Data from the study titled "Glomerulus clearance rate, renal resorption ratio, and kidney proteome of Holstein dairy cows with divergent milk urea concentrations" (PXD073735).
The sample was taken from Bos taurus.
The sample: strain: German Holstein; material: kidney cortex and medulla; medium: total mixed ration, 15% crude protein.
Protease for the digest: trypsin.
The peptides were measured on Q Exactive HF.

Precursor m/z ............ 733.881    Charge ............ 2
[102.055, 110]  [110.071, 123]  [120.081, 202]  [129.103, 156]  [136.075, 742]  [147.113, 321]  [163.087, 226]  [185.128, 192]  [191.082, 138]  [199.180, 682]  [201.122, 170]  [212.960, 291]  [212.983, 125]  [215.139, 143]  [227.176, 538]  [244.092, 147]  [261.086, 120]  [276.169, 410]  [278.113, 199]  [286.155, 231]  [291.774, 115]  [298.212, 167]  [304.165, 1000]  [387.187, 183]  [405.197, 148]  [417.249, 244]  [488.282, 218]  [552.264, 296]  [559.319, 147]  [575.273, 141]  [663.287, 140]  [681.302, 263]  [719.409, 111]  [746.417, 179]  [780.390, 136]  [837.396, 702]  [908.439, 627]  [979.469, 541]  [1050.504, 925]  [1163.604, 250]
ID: W[+3.9949]LLAAAGVEFEEK - fairly high
Modifications: oxidation to kynurenine on W1
Bonds covered: 9 of 12
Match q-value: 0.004
Precursor neutral mass: 1465.747 Da
Peak labels: 102.06 (imm(E)), 120.08 (imm(F)), 129.10 (y1-H2O), 147.11 (y1), 163.09 (a1), 185.13 (internal LA), 199.18 (internal LL-CO), 227.18 (internal LL), 276.17 (a2), 286.16 (b2-H2O), 298.21 (internal LLA), 304.17 (b2), 387.19 (y3-H2O), 405.20 (y3), 417.25 (b3), 488.28 (b4), 552.26 (y4), 559.32 (b5), 663.29 (y5-H2O), 681.30 (y5), 837.40 (y7), 908.44 (y8), 979.47 (y9), 1050.50 (y10), 1163.60 (y11)